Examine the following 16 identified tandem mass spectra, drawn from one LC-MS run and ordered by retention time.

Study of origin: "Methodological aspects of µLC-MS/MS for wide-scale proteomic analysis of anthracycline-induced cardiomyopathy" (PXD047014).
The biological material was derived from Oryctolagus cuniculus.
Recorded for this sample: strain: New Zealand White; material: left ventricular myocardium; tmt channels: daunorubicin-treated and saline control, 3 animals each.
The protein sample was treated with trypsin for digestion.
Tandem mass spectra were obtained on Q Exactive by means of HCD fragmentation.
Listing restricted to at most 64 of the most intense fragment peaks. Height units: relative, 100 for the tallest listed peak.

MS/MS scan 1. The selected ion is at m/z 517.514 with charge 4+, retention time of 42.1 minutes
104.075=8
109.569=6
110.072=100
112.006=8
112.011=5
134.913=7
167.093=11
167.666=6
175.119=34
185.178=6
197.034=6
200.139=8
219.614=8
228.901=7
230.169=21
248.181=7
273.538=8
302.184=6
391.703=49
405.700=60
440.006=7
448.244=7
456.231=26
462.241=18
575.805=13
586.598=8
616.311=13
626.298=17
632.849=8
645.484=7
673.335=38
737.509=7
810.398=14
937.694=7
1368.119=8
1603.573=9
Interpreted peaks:
mz,ion
175.12,y1
456.23,y4
616.31,b4
673.34,b5
810.40,b6
405.70,b6 2+
462.24,b7 2+
575.81,b9 2+
219.61,y4-H2O 2+
626.30,y6-CH4SO
110.07,immonium H
230.17,cleaved tag
Assignment: [TMT6plex]-GVDDGHIININSM[Oxidation]SGHR (probable, 90%)

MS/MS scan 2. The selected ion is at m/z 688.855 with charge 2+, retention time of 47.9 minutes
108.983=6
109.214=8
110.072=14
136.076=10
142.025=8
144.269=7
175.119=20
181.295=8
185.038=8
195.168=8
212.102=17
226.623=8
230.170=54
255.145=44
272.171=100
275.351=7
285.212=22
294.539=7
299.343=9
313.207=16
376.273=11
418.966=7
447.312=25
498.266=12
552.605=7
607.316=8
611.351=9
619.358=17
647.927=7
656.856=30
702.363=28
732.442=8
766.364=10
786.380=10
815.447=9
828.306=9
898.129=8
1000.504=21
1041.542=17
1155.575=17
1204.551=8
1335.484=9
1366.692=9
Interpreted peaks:
mz,ion
175.12,y1
272.17,y2
498.27,y4
611.35,y5
1000.50,y8
766.36,b4
255.15,y2-NH3
702.36,b4-CH4SO
815.45,b5-CH4SO
1041.54,b7-CH4SO
656.86,precursor-CH4SO 2+
136.08,immonium Y
230.17,cleaved tag
Assignment: [TMT6plex]-M[Oxidation]PYEIPEPR (probable, 90%)

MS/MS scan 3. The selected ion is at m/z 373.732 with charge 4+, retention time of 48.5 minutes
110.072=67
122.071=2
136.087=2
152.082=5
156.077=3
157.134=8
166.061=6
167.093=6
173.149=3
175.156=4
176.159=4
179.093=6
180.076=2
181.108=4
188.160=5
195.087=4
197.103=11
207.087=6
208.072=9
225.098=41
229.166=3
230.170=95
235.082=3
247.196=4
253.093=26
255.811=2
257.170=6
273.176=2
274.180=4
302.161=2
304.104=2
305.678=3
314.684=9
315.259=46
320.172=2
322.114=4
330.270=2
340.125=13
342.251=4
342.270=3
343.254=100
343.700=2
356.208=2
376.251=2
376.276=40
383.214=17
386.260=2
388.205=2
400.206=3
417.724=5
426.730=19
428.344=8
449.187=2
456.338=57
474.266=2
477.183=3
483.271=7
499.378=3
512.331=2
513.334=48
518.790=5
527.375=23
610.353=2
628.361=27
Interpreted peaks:
mz,ion
376.28,y1
513.33,y2
257.17,y2 2+
628.36,y3
314.68,y3 2+
383.21,y4 2+
255.81,y4 3+
426.73,y5 2+
483.27,y6 2+
518.79,y7 2+
343.25,b1
456.34,b2
527.38,b3
610.35,y3-H2O
305.68,y3-H2O 2+
417.72,y5-H2O 2+
474.27,y6-H2O 2+
315.26,a1
428.34,a2
499.38,a3
197.10,int. SH-CO
207.09,int. SH-H2O
225.10,int. SH
253.09,int. HD
322.11,int. SHD-H2O
340.13,int. SHD
477.18,int. SHDH
110.07,immonium H
230.17,cleaved tag
Assignment: [TMT6plex]-LLALSHDHK[TMT6plex] (secure, 99%)

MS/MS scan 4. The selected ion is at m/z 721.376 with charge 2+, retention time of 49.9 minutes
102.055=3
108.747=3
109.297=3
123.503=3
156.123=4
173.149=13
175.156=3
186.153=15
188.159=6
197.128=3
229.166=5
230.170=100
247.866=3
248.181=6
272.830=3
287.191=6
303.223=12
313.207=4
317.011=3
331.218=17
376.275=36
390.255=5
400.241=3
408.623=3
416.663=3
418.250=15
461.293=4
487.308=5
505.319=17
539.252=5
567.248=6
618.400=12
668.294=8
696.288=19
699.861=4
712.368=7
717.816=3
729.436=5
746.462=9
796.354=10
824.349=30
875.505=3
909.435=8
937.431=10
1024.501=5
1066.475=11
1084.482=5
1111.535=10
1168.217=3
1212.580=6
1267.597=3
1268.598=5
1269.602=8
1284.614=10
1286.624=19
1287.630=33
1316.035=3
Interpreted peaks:
mz,ion
376.28,y1
505.32,y2
618.40,y3
746.46,y4
875.51,y5
1024.50,y6
1111.54,y7
331.22,b1
418.25,b2
567.25,b3
696.29,b4
824.35,b5
937.43,b6
1066.48,b7
487.31,y2-H2O
729.44,y4-NH3
400.24,b2-H2O
303.22,a1
390.26,a2
539.25,a3
668.29,a4
796.35,a5
909.44,a6
712.37,precursor-H2O 2+
102.06,immonium E
230.17,cleaved tag
Assignment: [TMT6plex]-TSC[Methylthio]EQLEK[TMT6plex] (secure, 99%)

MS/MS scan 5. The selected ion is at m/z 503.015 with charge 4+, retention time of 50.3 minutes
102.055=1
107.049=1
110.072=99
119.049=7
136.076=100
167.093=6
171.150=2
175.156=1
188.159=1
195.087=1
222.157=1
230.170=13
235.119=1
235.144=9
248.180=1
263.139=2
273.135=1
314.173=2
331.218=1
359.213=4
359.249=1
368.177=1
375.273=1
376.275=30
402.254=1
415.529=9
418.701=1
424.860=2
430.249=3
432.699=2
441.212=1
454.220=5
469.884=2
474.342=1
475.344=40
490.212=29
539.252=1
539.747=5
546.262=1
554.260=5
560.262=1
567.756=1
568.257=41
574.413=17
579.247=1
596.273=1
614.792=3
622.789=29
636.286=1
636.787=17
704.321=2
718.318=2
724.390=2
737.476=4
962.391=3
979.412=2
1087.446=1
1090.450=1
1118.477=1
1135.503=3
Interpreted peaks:
mz,ion
376.28,y1
475.34,y2
574.41,y3
737.48,y4
359.21,b1
430.25,b2
579.25,b3
368.18,b4 2+
432.70,b5 2+
979.41,b6
490.21,b6 2+
539.75,b7 2+
1135.50,b8
568.26,b8 2+
636.79,b9 2+
424.86,b9 3+
718.32,b10 2+
359.25,y1-NH3
962.39,b6-NH3
1118.48,b8-NH3
331.22,a1
402.25,a2
167.09,int. GH-CO
195.09,int. GH
235.14,int. YV-CO
263.14,int. YV
102.06,immonium E
110.07,immonium H
136.08,immonium Y
230.17,cleaved tag
Assignment: [TMT6plex]-EAC[Methylthio]REDVGHYVVK[TMT6plex] (secure, 99%)

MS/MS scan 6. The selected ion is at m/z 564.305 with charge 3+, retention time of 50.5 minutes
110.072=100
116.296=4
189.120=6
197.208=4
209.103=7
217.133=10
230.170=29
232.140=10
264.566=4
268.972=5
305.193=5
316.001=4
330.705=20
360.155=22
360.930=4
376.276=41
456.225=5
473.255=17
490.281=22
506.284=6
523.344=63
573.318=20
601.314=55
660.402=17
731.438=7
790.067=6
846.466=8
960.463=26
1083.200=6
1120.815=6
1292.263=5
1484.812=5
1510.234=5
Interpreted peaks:
mz,ion
376.28,y1
523.34,y2
660.40,y3
330.71,y3 2+
731.44,y4
846.47,y5
473.26,b3
601.31,b4
960.46,b7
573.32,a4
209.10,int. AH
360.16,int. PFD
110.07,immonium H
230.17,cleaved tag
Assignment: [TMT6plex]-EGGQPFDAHFK[TMT6plex] (secure, 99%)

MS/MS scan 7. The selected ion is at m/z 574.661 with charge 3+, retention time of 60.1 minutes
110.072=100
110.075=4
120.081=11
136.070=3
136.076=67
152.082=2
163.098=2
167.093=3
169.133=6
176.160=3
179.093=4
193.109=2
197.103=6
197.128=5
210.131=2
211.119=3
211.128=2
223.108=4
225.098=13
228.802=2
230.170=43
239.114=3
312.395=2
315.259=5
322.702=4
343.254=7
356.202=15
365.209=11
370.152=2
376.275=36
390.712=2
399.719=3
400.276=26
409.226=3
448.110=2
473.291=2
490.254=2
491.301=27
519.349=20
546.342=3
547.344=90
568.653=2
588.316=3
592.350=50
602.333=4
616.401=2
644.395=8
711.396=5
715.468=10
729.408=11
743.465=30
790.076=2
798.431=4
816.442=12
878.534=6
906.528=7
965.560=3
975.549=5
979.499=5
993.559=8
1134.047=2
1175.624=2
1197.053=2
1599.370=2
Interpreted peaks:
mz,ion
376.28,y1
491.30,y2
592.35,y3
729.41,y4
365.21,y4 2+
816.44,y5
979.50,y6
490.25,y6 2+
1175.62,y8
588.32,y8 2+
343.25,b1
400.28,b2
547.34,b3
644.40,b4
743.47,b5
906.53,b6
993.56,b7
473.29,y2-H2O
711.40,y4-H2O
356.20,y4-H2O 2+
798.43,y5-H2O
399.72,y5-H2O 2+
975.55,b7-H2O
315.26,a1
519.35,a3
616.40,a4
715.47,a5
878.53,a6
965.56,a7
568.65,precursor-H2O 3+
169.13,int. PV-CO
197.10,int. SH-CO
197.13,int. PV
211.12,int. HT-CO
225.10,int. SH
239.11,int. HT
110.07,immonium H
120.08,immonium F
136.08,immonium Y
230.17,cleaved tag
Assignment: [TMT6plex]-LGFPVYSHTDK[TMT6plex] (secure, 99%)

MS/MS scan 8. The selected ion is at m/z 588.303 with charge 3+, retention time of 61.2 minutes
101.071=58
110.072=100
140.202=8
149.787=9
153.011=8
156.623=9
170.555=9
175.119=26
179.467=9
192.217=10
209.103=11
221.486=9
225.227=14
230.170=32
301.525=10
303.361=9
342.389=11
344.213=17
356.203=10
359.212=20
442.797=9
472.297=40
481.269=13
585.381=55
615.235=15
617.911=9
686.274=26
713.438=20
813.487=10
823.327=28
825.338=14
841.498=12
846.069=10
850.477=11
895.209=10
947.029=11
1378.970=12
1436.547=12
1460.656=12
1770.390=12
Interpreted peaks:
mz,ion
175.12,y1
615.24,y4
686.27,y5
823.33,y6
359.21,b1
472.30,b2
585.38,b3
713.44,b4
841.50,b5
209.10,int. HA
101.07,immonium Q
110.07,immonium H
230.17,cleaved tag
Assignment: [TMT6plex]-ELLQQVHAC[Methylthio]YQR (secure, 99%)

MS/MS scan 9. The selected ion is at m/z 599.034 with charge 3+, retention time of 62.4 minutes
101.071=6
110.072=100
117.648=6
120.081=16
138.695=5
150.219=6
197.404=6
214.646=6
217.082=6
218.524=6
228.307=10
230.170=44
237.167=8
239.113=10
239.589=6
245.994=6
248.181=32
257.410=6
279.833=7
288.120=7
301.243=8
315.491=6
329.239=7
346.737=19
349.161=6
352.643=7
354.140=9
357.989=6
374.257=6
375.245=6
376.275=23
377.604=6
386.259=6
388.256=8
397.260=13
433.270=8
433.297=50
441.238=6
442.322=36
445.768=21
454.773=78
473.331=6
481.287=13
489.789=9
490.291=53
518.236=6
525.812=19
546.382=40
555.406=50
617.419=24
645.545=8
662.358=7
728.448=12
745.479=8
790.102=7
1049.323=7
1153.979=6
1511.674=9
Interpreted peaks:
mz,ion
376.28,y1
433.30,y2
546.38,y3
617.42,y4
745.48,y5
329.24,b1
442.32,b2
555.41,b3
346.74,b4 2+
397.26,b5 2+
454.77,b6 2+
490.29,b7 2+
525.81,b8 2+
728.45,y5-NH3
388.26,b5-H2O 2+
445.77,b6-H2O 2+
481.29,b7-H2O 2+
301.24,a1
217.08,int. TD
239.11,int. HT
288.12,int. TDA
354.14,int. HTD
101.07,immonium Q
110.07,immonium H
230.17,cleaved tag
Assignment: [TMT6plex]-VLLHTDAAQALGK[TMT6plex] (secure, 99%)

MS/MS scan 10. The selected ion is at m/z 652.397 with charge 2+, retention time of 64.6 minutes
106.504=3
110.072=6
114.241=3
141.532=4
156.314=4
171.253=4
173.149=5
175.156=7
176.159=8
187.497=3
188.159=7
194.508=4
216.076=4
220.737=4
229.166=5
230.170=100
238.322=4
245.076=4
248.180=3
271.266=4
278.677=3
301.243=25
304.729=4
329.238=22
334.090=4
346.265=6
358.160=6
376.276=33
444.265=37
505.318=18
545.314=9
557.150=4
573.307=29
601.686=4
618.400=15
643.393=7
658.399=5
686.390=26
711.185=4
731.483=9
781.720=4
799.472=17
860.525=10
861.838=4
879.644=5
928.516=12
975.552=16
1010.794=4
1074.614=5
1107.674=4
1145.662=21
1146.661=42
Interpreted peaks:
mz,ion
376.28,y1
505.32,y2
618.40,y3
731.48,y4
860.53,y5
975.55,y6
329.24,b1
444.27,b2
573.31,b3
686.39,b4
799.47,b5
928.52,b6
301.24,a1
545.31,a3
658.40,a4
643.39,precursor-H2O 2+
245.08,int. DE
358.16,int. DEL
230.17,cleaved tag
Assignment: [TMT6plex]-VDELLEK[TMT6plex] (secure, 99%)

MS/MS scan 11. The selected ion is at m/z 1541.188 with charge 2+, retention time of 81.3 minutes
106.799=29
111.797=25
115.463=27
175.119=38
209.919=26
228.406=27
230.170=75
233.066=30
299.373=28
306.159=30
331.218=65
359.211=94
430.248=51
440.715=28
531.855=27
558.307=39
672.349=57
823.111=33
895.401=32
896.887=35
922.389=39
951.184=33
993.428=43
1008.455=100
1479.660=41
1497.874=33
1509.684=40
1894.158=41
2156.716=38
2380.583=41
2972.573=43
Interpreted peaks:
mz,ion
175.12,y1
306.16,y2
1008.46,y8
1479.66,y12
359.21,b1
430.25,b2
558.31,b3
672.35,b4
922.39,b6
993.43,b7
331.22,a1
230.17,cleaved tag
Assignment: [TMT6plex]-EAQNTC[Methylthio]AM[Oxidation]LTTFNEIDMSNIQEMR (probable, 90%)

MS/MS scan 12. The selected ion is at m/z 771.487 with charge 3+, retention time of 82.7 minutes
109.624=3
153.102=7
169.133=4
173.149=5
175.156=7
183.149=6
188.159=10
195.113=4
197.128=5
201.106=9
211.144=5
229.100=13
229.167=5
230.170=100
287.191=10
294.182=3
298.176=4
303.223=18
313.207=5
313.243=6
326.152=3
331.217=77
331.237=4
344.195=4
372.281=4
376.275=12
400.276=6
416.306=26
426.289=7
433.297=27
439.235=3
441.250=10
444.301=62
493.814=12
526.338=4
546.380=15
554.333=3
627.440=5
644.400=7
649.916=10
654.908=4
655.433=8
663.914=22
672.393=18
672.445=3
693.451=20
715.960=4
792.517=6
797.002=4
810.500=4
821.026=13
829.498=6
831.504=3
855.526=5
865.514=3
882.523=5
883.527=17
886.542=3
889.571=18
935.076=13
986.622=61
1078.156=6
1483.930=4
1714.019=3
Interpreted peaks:
mz,ion
376.28,y1
433.30,y2
546.38,y3
693.45,y4
792.52,y5
889.57,y6
986.62,y7
493.81,y7 2+
672.45,y8 2+
715.96,y9 2+
821.03,y11 2+
886.54,y12 2+
935.08,y13 2+
331.22,b1
444.30,b2
672.39,b4
882.52,b6
663.91,b8 2+
810.50,b11 2+
426.29,b2-H2O
654.91,b8-H2O 2+
303.22,a1
416.31,a2
644.40,a4
169.13,int. PV-CO
183.15,int. IP-CO
195.11,int. PP
197.13,int. PV
201.11,int. PM-CO
211.14,int. IP
229.10,int. PM
294.18,int. PPV
298.18,int. PIS
326.15,int. PMP
344.20,int. PVF
439.24,int. IPMP
441.25,int. PPVF
554.33,int. PPVFI
655.43,int. PISK[TMT6plex]
883.53,int. PMPISK[TMT6plex]
230.17,cleaved tag
Assignment: [TMT6plex]-TIPMPISK[TMT6plex]PPVFIGK[TMT6plex] (secure, 99%)

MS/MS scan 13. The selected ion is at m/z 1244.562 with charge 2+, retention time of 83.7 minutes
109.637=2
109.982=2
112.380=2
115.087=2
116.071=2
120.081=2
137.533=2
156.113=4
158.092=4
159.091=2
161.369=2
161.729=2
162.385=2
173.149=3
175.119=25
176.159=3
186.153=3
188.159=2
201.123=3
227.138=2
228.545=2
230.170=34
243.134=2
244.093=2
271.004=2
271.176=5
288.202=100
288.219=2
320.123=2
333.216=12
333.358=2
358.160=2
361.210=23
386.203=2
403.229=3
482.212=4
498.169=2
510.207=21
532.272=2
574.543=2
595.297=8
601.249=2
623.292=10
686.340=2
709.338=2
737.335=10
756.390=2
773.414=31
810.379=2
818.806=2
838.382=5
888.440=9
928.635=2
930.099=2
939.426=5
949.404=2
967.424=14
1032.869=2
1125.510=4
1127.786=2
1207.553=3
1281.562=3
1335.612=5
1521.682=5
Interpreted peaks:
mz,ion
175.12,y1
288.20,y2
403.23,y3
532.27,y4
773.41,y7
888.44,y8
1207.55,y11
1335.61,y13
1521.68,y14
361.21,b1
510.21,b2
623.29,b3
737.34,b4
838.38,b5
967.42,b6
1281.56,b9
158.09,y1-NH3
271.18,y2-NH3
386.20,y3-NH3
756.39,y7-NH3
949.40,b6-H2O
333.22,a1
482.21,a2
595.30,a3
709.34,a4
939.43,a6
243.13,int. LE
244.09,int. DGA
320.12,int. FGD
358.16,int. LED
120.08,immonium F
159.09,immonium W
230.17,cleaved tag
Assignment: [TMT6plex]-MC[Methylthio]INTEWGAFGDDGALEDIR (secure, 99%)

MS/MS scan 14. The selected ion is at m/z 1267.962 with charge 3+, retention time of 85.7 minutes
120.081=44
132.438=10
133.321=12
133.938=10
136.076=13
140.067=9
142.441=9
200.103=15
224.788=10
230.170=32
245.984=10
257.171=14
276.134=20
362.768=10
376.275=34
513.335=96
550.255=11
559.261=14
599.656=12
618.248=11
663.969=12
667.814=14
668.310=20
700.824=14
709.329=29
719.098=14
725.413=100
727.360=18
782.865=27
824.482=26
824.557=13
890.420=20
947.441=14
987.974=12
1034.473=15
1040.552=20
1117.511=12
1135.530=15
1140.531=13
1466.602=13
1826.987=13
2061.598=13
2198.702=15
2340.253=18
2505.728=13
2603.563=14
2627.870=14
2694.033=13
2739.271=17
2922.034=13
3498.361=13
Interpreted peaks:
mz,ion
376.28,y1
513.34,y2
257.17,y2 2+
725.41,y4
824.48,y5
1040.55,y7
727.36,b5
890.42,b6
947.44,b7
1034.47,b8
1135.53,b9
1117.51,b9-H2O
200.10,int. QA
276.13,int. FQ
120.08,immonium F
136.08,immonium Y
230.17,cleaved tag
Assignment: [TMT6plex]-YYGGGYGSTQATFMVFQALAQYQTDVPDHK[TMT6plex] (probable, 90%)

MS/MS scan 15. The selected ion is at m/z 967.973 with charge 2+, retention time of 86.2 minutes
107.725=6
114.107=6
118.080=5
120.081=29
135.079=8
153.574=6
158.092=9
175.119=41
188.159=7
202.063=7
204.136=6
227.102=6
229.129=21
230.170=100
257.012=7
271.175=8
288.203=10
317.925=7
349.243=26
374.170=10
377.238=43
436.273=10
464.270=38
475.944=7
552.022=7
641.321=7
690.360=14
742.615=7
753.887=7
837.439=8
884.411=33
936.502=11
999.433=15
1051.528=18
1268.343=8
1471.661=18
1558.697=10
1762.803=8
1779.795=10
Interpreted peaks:
mz,ion
175.12,y1
288.20,y2
884.41,y7
999.43,y8
1471.66,y12
1558.70,y13
377.24,b1
464.27,b2
690.36,b4
837.44,b5
936.50,b6
1051.53,b7
158.09,y1-NH3
271.18,y2-NH3
349.24,a1
436.27,a2
227.10,int. PE
374.17,int. PEF
120.08,immonium F
230.17,cleaved tag
Assignment: [TMT6plex]-FSPEFVDFTAQC[Methylthio]LR (secure, 99%)

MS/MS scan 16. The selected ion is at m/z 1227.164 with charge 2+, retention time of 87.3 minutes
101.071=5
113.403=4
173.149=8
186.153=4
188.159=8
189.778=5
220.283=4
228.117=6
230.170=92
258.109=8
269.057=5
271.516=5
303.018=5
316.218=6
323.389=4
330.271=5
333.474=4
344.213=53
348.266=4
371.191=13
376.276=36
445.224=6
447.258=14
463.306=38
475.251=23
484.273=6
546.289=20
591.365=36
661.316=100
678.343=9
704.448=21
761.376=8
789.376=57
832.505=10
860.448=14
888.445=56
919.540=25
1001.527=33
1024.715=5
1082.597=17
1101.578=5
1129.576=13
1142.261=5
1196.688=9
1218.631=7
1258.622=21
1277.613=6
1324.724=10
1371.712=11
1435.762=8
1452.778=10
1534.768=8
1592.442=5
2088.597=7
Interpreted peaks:
mz,ion
376.28,y1
463.31,y2
591.37,y3
704.45,y4
832.51,y5
919.54,y6
1082.60,y7
1324.72,y9
1452.78,y10
344.21,b1
475.25,b2
546.29,b3
661.32,b4
789.38,b5
888.45,b6
1001.53,b7
1129.58,b8
1258.62,b9
1371.71,b10
1534.77,b11
1435.76,y10-NH3
316.22,a1
447.26,a2
761.38,a5
860.45,a6
1218.63,precursor-NH3 2+
258.11,int. QE
371.19,int. IQE
484.27,int. IQEI
101.07,immonium Q
230.17,cleaved tag
Assignment: [TMT6plex]-NMADQVIQEIYSQIQSK[TMT6plex] (secure, 99%)